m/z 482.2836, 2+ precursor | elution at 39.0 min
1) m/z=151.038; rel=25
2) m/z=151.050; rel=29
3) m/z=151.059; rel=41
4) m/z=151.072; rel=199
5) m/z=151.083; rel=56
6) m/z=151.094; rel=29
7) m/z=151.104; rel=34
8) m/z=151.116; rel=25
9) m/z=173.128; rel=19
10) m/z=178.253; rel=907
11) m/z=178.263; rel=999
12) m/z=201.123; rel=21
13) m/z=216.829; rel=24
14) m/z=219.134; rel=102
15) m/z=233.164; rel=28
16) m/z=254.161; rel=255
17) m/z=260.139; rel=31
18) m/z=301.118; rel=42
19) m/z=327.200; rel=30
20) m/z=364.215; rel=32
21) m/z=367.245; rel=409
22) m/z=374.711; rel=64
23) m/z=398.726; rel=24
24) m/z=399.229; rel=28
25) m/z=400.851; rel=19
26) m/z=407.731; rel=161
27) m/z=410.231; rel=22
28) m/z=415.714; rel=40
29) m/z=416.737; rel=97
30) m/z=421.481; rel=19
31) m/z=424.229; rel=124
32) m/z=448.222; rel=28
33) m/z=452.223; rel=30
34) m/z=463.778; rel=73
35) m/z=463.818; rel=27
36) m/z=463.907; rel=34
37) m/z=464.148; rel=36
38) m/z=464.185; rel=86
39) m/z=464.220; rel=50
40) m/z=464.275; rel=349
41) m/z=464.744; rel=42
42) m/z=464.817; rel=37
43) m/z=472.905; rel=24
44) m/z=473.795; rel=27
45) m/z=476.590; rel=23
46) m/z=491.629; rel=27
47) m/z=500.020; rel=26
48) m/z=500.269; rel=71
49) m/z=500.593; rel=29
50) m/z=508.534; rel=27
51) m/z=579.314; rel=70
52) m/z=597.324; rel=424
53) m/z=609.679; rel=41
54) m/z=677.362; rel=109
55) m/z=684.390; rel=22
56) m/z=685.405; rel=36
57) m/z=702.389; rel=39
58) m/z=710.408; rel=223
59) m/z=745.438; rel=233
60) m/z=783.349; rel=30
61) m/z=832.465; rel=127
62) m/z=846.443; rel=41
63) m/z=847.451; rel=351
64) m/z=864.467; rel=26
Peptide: RPLPPPSSL
Match confidence: 0.99
Next best: none in contention
PTMs: none; Molecular formula: C44H74N12O12; Precursor mass error: -2.4 ppm; Species: Homo sapiens
Peaks accounted for: y2 (219.134) | y5 (500.269) | y6 (597.324) | y7 (710.408) | b2 (254.161) | b3 (367.245) | b7 (745.438) | b8 (832.465) | b8 2+ (416.737) | y2-H2O (201.123) | y6-H2O (579.314) | b7-H2O 2+ (364.215) | b8-H2O 2+ (407.731)

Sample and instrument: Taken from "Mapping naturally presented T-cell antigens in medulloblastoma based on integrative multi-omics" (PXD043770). The sample comes from Homo sapiens. Experimental condition: material: brain tumor tissue; clinical group: medulloblastoma; extract: HLA class I immunoprecipitation (W6/32). The peptides were not produced by a protease digestion step. Acquired on Orbitrap Fusion Lumos with CID.